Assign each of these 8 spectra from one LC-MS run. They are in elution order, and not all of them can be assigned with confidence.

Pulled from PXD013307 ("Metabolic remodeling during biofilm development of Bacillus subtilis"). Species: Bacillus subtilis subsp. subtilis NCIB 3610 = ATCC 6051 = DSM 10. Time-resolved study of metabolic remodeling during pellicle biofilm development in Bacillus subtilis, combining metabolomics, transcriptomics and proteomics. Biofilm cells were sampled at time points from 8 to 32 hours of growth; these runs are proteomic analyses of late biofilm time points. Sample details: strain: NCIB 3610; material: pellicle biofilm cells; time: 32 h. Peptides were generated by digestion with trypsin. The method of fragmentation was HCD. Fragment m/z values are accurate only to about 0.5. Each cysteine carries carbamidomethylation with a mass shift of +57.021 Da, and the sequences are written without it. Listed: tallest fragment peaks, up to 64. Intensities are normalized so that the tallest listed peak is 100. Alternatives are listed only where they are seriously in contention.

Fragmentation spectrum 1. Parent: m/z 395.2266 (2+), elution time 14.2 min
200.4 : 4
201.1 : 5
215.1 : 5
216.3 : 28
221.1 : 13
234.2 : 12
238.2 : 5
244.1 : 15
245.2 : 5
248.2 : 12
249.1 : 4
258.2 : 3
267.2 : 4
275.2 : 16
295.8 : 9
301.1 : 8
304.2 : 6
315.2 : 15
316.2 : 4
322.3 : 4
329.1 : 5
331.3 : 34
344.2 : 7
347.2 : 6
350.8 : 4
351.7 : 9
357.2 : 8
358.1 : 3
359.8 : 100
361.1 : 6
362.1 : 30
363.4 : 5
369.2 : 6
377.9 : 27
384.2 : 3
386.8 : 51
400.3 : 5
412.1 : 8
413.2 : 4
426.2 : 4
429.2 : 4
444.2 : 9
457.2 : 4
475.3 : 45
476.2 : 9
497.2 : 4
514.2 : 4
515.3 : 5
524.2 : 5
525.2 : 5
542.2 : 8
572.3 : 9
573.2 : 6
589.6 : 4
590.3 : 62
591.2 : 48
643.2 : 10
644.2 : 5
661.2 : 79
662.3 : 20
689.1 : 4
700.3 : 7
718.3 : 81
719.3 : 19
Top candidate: AGADLSKK, fairly high, 95%
Formula: C33H60N10O12; Intensity explained: 58%; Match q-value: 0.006; Protein: Manganese-dependent inorganic pyrophosphatase (ppaC, P37487)
Peak assignments: 275.2 (y2) | 295.8 (y5++) | 331.3 (y6++) | 344.2 (y3-H2O) | 359.8 (y7++) | 362.1 (y3) | 457.2 (y4-H2O) | 475.3 (y4) | 476.2 (y4 isotope) | 497.2 (b6-H2O) | 515.3 (b6) | 572.3 (y5-H2O) | 590.3 (y5) | 643.2 (b7) | 661.2 (y6) | 662.3 (y6 isotope) | 700.3 (y7-H2O) | 718.3 (y7) | 719.3 (y7 isotope)

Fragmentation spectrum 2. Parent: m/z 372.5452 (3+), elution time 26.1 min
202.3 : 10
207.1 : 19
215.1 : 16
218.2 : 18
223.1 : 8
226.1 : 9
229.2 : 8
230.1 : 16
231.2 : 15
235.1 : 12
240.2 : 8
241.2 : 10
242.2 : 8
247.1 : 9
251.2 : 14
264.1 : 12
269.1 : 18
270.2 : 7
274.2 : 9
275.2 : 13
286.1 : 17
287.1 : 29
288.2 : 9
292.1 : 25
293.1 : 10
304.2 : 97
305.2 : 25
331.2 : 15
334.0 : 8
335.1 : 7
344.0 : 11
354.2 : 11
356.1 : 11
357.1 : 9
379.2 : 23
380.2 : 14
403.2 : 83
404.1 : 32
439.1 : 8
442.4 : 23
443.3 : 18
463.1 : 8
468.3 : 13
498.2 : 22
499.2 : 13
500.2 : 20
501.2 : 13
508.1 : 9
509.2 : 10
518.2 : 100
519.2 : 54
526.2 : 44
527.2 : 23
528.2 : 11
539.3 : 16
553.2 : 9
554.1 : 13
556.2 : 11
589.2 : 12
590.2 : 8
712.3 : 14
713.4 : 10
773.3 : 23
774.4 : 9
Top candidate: LTQSFAHIAK, fairly high, 85%
Formula: C51H82N14O14; Intensity explained: 9%; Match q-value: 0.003; Protein: DNA polymerase III PolC-type (polC, P13267)
Peak assignments: 215.1 (b2) | 218.2 (y2) | 331.2 (y3) | 468.3 (y4) | 539.3 (y5) | 773.3 (y7) | 774.4 (y7 isotope)

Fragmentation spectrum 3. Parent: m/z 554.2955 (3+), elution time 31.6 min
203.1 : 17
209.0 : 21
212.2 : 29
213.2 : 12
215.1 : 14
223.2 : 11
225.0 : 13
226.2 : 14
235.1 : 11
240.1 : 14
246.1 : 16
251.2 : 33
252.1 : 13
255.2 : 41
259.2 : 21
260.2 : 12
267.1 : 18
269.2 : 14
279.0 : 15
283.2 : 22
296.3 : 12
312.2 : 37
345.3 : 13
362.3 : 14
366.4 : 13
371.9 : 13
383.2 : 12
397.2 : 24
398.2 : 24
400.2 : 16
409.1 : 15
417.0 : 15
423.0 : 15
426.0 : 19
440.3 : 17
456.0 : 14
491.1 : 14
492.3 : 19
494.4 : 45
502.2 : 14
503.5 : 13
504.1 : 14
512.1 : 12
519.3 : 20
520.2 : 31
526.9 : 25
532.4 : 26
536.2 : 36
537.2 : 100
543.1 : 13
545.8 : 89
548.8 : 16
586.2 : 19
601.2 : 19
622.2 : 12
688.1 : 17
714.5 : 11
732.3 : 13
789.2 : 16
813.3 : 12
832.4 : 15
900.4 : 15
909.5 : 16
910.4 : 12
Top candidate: unidentified

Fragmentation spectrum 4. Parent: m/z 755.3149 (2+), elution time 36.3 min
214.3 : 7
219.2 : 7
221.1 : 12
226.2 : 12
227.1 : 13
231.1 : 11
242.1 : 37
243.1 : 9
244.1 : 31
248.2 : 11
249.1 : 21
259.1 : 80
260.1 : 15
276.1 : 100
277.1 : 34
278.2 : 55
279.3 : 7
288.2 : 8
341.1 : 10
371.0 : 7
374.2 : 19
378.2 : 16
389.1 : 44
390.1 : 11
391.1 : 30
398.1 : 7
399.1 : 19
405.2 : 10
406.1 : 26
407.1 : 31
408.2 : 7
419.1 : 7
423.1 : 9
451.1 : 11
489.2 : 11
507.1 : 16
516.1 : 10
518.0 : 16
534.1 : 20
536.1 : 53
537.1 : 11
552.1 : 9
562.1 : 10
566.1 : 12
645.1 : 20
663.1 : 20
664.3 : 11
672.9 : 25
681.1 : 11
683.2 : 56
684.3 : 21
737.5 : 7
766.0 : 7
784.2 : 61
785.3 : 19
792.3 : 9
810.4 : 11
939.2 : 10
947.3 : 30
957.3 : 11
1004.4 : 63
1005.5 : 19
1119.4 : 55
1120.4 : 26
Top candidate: no peptide assigned

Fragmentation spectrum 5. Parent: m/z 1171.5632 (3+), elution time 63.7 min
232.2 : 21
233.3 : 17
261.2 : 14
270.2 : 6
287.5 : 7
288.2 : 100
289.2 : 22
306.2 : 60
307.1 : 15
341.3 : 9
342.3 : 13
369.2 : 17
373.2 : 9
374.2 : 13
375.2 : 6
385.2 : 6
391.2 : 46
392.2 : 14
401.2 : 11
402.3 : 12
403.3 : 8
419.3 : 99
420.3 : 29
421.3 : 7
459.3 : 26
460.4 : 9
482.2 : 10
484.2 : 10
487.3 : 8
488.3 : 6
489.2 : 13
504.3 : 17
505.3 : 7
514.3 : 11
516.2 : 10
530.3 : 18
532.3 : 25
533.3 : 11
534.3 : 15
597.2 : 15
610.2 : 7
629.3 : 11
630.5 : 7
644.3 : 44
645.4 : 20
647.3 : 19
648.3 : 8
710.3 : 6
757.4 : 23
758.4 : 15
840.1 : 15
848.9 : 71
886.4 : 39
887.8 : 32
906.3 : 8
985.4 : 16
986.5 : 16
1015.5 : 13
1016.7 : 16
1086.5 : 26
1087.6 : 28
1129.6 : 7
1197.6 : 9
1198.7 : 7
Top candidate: none found

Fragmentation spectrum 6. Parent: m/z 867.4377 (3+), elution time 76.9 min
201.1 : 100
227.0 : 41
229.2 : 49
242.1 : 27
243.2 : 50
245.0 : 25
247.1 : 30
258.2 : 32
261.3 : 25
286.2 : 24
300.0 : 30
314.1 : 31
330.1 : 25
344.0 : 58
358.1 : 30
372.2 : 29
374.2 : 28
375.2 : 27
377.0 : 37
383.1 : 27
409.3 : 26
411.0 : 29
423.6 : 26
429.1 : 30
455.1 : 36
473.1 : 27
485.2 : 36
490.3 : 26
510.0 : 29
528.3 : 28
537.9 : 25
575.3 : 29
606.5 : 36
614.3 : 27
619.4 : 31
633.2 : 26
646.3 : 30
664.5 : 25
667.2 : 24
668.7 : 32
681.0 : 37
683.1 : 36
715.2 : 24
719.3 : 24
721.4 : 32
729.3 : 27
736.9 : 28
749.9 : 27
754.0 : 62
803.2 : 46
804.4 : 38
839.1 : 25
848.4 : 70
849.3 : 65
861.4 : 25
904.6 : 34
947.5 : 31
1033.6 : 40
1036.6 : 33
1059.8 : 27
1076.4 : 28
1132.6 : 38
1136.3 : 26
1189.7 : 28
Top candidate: unidentified

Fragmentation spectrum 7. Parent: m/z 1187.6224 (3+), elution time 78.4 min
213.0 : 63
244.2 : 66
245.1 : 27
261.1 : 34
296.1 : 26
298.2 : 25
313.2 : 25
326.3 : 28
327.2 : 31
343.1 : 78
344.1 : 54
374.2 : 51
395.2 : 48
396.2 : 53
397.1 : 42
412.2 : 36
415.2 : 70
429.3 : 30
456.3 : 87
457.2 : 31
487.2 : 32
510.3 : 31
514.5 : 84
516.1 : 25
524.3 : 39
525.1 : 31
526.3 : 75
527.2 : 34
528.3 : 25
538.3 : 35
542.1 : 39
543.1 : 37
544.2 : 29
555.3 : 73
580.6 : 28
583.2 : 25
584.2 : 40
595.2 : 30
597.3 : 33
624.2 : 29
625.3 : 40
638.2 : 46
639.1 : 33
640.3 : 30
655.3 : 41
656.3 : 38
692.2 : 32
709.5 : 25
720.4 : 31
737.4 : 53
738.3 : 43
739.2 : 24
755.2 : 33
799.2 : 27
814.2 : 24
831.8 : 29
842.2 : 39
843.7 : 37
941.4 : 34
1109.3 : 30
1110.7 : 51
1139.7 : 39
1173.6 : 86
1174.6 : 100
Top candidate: LVENVSLPVFAVSLGAVESILSYPATM(+15.99)SHAAM(+15.99)PK, low, 60%
Peak assignments: 244.2 (y2) | 456.3 (b4) | 457.2 (b4 isotope) | 555.3 (b5) | 799.2 (b16++) | 1173.6 (y11)

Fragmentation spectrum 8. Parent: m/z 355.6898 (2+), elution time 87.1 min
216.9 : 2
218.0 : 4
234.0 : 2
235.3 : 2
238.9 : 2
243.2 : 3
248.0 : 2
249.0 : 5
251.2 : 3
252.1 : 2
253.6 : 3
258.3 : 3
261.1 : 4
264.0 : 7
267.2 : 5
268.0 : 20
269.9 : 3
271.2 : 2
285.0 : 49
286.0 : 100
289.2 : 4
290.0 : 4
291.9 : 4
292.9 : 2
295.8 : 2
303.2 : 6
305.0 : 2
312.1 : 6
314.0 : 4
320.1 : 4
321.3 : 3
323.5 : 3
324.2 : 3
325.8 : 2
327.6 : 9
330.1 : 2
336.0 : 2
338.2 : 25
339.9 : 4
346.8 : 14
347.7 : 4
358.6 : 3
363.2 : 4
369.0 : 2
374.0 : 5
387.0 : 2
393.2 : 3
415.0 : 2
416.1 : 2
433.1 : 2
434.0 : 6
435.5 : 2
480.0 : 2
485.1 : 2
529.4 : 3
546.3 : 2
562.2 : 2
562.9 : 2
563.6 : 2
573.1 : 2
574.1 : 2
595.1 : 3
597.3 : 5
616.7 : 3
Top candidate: no reliable match